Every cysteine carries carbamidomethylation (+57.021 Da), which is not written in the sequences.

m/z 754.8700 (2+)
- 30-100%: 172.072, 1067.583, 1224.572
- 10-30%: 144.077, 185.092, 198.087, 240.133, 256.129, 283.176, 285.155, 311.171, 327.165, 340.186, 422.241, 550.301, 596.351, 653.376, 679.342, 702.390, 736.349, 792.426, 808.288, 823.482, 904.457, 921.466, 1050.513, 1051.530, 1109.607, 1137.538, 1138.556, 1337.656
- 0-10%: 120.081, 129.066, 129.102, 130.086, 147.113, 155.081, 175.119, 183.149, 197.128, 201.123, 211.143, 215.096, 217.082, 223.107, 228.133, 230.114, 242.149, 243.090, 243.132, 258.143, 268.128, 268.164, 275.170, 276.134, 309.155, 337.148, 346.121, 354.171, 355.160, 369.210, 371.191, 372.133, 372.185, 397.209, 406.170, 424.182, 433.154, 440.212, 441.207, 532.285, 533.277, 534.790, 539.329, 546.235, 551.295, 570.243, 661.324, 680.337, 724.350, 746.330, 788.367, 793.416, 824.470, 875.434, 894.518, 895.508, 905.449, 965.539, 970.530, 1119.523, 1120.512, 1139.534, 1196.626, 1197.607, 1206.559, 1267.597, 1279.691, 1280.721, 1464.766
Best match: (carb)-QLSSEELEQFQK, 0.99
Modified residues: carbamylation on the N-terminus | Elemental formula: C64H101N17O25 | Calculated monoisotopic mass: 1507.7155 Da | Intensity explained: 39% | Bonds covered: 11 of 11 | Observed mass: 1507.725 Da | Order not shown by the fragments: none
Ion assignments:
172.07 b1
1224.57 y10
1137.54 y9
285.16 b2
1337.66 y11
792.43 y6
921.47 y7
1050.51 y8
679.34 y5
422.24 y3
550.30 y4
144.08 a1
147.11 y1
120.08 Imm-F
355.16 b3-NH3
533.28 y4-NH3
372.19 b3
258.14 y2-NH3
275.17 y2
433.15 internal SSEE
1120.51 y9-NH3
130.09 y1-NH3
129.10 y1-H2O
1119.52 y9-H2O
354.17 b3-H2O
570.24 b5-H2O
268.13 b2-NH3
661.32 y5-H2O
441.21 b4-H2O
532.29 y4-H2O
371.19 internal LEQ
346.12 internal SEE
1206.56 y10-H2O

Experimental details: Sample species: Homo sapiens. Experimental condition: run type: fraction series; strain: HEK293; material: cells; fraction: 03. Digest: trypsin. Fragmentation was carried out by HCD.